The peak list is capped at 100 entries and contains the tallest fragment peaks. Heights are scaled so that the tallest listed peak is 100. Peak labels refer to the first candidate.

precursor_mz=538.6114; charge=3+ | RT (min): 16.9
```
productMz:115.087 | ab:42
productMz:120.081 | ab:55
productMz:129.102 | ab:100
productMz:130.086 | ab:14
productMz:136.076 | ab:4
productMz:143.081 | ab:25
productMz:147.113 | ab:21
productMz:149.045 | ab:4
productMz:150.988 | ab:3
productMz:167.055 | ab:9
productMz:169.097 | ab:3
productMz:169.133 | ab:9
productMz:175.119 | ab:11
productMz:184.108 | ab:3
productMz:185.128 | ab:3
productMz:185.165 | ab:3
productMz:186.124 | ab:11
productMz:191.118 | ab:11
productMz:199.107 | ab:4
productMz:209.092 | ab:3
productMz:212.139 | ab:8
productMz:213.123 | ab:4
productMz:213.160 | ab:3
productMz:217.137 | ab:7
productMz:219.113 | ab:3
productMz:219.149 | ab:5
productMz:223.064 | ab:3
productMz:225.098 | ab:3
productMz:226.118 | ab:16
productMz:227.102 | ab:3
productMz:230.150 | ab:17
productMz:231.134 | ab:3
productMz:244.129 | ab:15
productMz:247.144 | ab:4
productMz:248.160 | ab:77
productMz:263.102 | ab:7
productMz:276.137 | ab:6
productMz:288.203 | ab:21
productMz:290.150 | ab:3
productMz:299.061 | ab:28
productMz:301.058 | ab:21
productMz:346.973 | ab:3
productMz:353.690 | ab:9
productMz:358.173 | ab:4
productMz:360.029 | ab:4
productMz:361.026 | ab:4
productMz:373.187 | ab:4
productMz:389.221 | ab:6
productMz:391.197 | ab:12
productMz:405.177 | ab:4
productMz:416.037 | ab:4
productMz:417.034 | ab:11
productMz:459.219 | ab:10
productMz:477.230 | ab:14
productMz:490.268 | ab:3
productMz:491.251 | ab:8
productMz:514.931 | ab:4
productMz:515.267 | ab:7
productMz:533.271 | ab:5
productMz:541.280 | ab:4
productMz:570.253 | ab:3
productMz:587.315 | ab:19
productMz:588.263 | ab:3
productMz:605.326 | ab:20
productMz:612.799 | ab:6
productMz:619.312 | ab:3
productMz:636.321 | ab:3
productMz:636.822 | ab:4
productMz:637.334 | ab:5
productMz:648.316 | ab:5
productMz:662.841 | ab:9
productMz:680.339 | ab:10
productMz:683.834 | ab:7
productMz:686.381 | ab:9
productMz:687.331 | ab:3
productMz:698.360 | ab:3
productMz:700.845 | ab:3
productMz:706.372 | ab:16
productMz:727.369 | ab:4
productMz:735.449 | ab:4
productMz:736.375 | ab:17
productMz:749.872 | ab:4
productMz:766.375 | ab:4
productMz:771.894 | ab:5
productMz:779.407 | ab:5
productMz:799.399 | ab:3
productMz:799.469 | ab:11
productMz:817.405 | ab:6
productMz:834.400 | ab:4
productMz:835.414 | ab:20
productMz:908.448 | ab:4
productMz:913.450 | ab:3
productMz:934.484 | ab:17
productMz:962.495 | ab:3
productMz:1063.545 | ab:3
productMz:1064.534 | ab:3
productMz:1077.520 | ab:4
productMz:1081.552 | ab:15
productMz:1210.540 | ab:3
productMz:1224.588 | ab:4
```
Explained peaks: a2 at 115.087; Imm-F at 120.081; y1-H2O at 129.102; y1-NH3 at 130.086; b2 at 143.081; y1 at 147.113; int(AF-CO) at 191.118; int(AF) at 219.113; int(FV-CO) at 219.149; y2-H2O at 230.150; y2-NH3 at 231.134; int(DK) at 244.129; int(FV) at 247.144; y2 at 248.160; int(FD) at 263.102; b3 at 290.150; y6(2+) at 353.690; int(KND) at 358.173; int(FDK) at 391.197; b4 at 405.177; y4-H2O at 459.219; y4 at 477.230; int(DKFV) at 490.268; y12(3+) at 491.251; y13(3+) at 514.931; y13(3+) iso1 at 515.267; b5 at 533.271; y9(2+) at 541.280; y5-H2O at 587.315; y5 at 605.326; y11(2+) at 662.841; b6 at 680.339; b12(2+) at 683.834; y6 at 706.372; y12-H2O(2+) at 727.369; y12(2+) at 736.375; y13(2+) at 771.894; b7 at 779.407; y7-H2O at 817.405; y7 at 835.414; b8 at 908.448; y8 at 934.484; y9-H2O at 1063.545; y9-NH3 at 1064.534; y9 at 1081.552
Top candidate: AAFDKFVETKNDTK (very strong, 99%)
Formula: C72H112N18O24
Error: +1.7 ppm
Bond coverage: 12 of 13
Protein match: Pyruvate:ferredoxin oxidoreductase (nifJ, C7GD83)
Precursor neutral mass: 1612.812 Da
Residues the ladder does not order: N11-D12

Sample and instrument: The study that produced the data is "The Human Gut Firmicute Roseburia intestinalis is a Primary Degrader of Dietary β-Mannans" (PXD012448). Sample from Roseburia intestinalis L1-82. Conditions of this sample: strain: L1-82; genome: PRJNA30005; medium: YCFA with 0.5% glucose; time: mid-exponential phase. The protein sample was treated with trypsin for digestion. Spectra were recorded on Q Exactive using HCD fragmentation.